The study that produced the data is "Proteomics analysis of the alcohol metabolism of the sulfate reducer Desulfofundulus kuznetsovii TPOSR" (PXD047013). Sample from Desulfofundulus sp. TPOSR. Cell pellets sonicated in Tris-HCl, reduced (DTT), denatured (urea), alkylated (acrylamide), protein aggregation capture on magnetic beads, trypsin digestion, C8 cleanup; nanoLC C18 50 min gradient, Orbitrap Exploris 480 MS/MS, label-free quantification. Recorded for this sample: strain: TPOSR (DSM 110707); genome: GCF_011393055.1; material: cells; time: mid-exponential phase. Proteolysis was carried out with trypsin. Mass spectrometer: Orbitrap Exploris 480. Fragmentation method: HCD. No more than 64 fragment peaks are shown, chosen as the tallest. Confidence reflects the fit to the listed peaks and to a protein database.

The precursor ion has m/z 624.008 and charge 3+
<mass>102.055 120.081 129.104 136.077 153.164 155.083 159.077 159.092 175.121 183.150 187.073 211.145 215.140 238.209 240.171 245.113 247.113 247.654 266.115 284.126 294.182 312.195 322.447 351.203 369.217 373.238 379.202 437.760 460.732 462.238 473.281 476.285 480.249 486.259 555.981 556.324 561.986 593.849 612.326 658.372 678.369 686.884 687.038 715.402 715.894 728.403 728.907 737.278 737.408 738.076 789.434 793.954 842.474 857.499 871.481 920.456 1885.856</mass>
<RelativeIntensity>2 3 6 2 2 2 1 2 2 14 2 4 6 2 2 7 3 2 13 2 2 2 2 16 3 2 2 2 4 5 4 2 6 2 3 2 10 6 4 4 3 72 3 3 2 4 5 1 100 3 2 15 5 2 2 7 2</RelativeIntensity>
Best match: EGPITGEQIAERLSLTR, probability 0.99
Mods: none; Molecular formula: C79H136N24O28; Calculated mass: 1868.9956 Da; Explained intensity: 77%; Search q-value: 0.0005; Residues whose order the peaks leave open: E1-G2, Q8-I9, R12-L13, S14-T16
Peak assignments: 102.055 [a1], 155.083 [internal-GP], 159.077 [a2], 175.121 [y1], 183.150 [internal-PI-CO], 187.073 [b2], 211.145 [internal-PI], 215.140 [internal-IT], 266.115 [b3-H2O], 284.126 [b3], 294.182 [internal-PIT-H2O], 312.195 [internal-PIT], 369.217 [internal-GPIT], 373.238 [y6^2+], 379.202 [b4-H2O], 437.760 [y7^2+], 473.281 [y8^2+], 476.285 [y4], 480.249 [b5-H2O], 561.986 [y15^3+], 593.849 [y10^2+], 658.372 [y11^2+], 678.369 [y12-NH3^2+], 686.884 [y12^2+], 728.403 [y13-H2O^2+], 728.907 [y13-H2O^2+ iso1], 737.408 [y13^2+], 793.954 [y14^2+], 842.474 [y15^2+], 857.499 [y7-NH3]